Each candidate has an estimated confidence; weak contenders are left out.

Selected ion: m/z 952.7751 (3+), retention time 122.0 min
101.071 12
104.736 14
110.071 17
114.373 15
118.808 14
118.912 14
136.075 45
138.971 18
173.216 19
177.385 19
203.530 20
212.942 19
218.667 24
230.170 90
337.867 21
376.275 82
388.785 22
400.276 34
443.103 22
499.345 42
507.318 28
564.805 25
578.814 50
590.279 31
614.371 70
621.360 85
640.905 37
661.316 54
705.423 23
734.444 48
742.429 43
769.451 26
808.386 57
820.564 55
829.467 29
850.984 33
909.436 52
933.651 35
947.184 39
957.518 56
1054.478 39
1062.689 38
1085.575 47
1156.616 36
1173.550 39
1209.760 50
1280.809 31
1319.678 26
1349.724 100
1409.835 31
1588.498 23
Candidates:
- (tmt)-AC(cam)EAFTYTGC(cam)GGNENNFINMK(tmt) (90%)
PTMs: a TMT 6/10/11-plex tag on the N-terminus, carbamidomethylation on C2, carbamidomethylation on C10 and a TMT 6/10/11-plex tag on K21
Mass error: -1.7 ppm
Intensity explained: 34%
Cleavages seen: 9 of 20
Species: Felis catus
Measured neutral mass: 2855.303 Da
Peak assignments:
230.170  intact tag
621.360  y3
376.275  y1
808.386  b5
661.316  b4
909.436  b6
734.444  y4
136.075  Imm-Y
1054.478  b7-H2O
1173.550  b8
590.279  b3
507.318  y2

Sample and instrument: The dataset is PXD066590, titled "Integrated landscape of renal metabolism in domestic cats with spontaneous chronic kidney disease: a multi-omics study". Sample source (organism): Felis catus. Recorded for this sample: material: kidney medulla. Proteolysis: trypsin. The instrument used was Orbitrap Fusion Lumos.